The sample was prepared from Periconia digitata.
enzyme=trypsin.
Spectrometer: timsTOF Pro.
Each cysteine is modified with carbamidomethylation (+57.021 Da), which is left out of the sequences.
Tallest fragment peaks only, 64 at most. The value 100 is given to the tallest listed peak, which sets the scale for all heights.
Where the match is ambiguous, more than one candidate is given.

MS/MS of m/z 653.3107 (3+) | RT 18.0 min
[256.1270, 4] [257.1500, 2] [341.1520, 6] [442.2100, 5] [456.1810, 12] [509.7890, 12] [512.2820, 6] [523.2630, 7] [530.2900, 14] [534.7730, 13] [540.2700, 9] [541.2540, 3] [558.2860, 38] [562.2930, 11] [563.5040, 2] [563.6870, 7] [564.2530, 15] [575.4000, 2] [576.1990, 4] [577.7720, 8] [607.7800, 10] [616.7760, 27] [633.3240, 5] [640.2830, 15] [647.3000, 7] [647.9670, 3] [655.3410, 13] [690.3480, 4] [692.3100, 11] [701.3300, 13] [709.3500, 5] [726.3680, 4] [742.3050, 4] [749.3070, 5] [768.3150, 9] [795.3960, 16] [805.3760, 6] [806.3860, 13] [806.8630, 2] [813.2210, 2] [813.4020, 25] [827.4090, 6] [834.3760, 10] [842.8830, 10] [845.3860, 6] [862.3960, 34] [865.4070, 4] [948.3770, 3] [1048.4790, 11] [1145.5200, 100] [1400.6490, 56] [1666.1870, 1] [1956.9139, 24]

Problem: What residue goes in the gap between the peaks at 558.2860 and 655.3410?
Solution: Measured gap 97.0550 versus residue mass 97.0528: a match to proline (P).

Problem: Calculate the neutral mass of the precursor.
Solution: 1956.910 Da, found by subtracting 1.00728 from the m/z and multiplying the difference by 3.

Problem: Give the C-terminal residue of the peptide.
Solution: Residue: arginine (R).

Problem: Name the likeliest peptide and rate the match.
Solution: KDNTVPASPWGDGAQSATR [almost certain]

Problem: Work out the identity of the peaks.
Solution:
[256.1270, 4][int PAS] [257.1500, 2][unassigned] [341.1520, 6][b3-17] [442.2100, 5][unassigned] [456.1810, 12][unassigned] [509.7890, 12][unassigned] [512.2820, 6][unassigned] [523.2630, 7][unassigned] [530.2900, 14][a5] [534.7730, 13][unassigned] [540.2700, 9][b5-18] [541.2540, 3][b5-17] [558.2860, 38][b5] [562.2930, 11][y5] [563.5040, 2][unassigned] [563.6870, 7][unassigned] [564.2530, 15][y11-18^2] [575.4000, 2][unassigned] [576.1990, 4][unassigned] [577.7720, 8][unassigned] [607.7800, 10][y12-18^2] [616.7760, 27][y12^2] [633.3240, 5][y6] [640.2830, 15][unassigned] [647.3000, 7][precursor-18^3] [647.9670, 3][unassigned] [655.3410, 13][b6] [690.3480, 4][y7] [692.3100, 11][y14-17^2] [701.3300, 13][unassigned] [709.3500, 5][b7-17] [726.3680, 4][b7] [742.3050, 4][unassigned] [749.3070, 5][unassigned] [768.3150, 9][unassigned] [795.3960, 16][b8-18] [805.3760, 6][y8] [806.3860, 13][b16^2] [806.8630, 2][unassigned] [813.2210, 2][unassigned] [813.4020, 25][b8] [827.4090, 6][unassigned] [834.3760, 10][unassigned] [842.8830, 10][unassigned] [845.3860, 6][y9-17] [862.3960, 34][y9] [865.4070, 4][unassigned] [948.3770, 3][unassigned] [1048.4790, 11][y10] [1145.5200, 100][y11] [1400.6490, 56][y14] [1666.1870, 1][unassigned] [1956.9139, 24][unassigned]

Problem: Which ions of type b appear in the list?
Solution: b5, b6, b7, b8 and b16.

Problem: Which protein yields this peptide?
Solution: RNA-binding protein VTS1 (PDIGIT_LOCUS12148, A0A9W4UN38), residues 262 to 280.

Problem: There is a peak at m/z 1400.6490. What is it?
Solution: Peak m/z 1400.6490 -> y14: the last 14 residues (PASPWGDGAQSATR), charge 1+.

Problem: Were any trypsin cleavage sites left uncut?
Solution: Cleavage did not occur after K1; the total is 1.